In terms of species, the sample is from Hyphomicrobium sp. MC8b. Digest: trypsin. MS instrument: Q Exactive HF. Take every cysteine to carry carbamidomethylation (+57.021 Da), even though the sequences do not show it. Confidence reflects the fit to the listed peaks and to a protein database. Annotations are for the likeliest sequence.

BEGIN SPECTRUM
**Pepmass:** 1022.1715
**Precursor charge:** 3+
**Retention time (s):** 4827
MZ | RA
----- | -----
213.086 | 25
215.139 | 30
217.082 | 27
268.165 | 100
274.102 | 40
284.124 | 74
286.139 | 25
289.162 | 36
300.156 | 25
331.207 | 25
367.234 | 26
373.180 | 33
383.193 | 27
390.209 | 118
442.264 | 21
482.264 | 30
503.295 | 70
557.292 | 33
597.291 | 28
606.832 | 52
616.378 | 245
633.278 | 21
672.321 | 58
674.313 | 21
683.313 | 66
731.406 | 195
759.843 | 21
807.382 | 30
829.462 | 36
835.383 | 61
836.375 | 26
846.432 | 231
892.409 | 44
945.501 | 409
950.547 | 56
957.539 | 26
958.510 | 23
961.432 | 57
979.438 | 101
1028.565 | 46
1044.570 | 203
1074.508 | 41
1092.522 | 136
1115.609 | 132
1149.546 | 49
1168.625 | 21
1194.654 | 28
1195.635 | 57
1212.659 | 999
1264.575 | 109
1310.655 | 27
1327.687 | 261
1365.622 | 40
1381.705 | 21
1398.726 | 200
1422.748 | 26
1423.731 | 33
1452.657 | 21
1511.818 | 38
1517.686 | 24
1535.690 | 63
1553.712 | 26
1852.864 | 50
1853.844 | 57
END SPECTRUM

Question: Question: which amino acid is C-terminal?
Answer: Residue: arginine (R).

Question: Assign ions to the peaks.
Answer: y2 +NR (289.162), y3 +T (390.209), y4 +I (503.295), y5 +L (616.378), y6 +D (731.406), y7 +D (846.432), y8 +V (945.501), y9 +V (1044.570), y10 +A (1115.609), y11 +P (1212.659), y11(2+) (606.832), y12 +D (1327.687), b4 (442.264), b5 +D (557.292), b6 +D (672.321), y3-NH3 (373.180), y11-H2O (1194.654), y11-NH3 (1195.635), y12-NH3 (1310.655), int(DP) (213.086), int(TL) (215.139), int(DT) (217.082), int(PAV) (268.165), int(GDT) (274.102), int(DPA) (284.124), int(LGD) (286.139), int(PAVV) (367.234), int(DPAV) (383.193), int(PAVVD) (482.264), int(PAVVDD) (597.291)

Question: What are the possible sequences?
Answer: KIAEDDFGSLGDTSTLSDPAVVDDLITNR (99%)

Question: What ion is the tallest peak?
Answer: It is y11 at m/z 1212.659: the last 11 residues (PAVVDDLITNR), charge 1+.

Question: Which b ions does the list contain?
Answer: b4, b5 and b6.

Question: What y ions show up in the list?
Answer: y2, y3, y4, y5, y6, y7, y8, y9, y10, y11 and y12.

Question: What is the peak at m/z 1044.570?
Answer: The peak at m/z 1044.570 is y9: the last 9 residues (VVDDLITNR), charge 1+.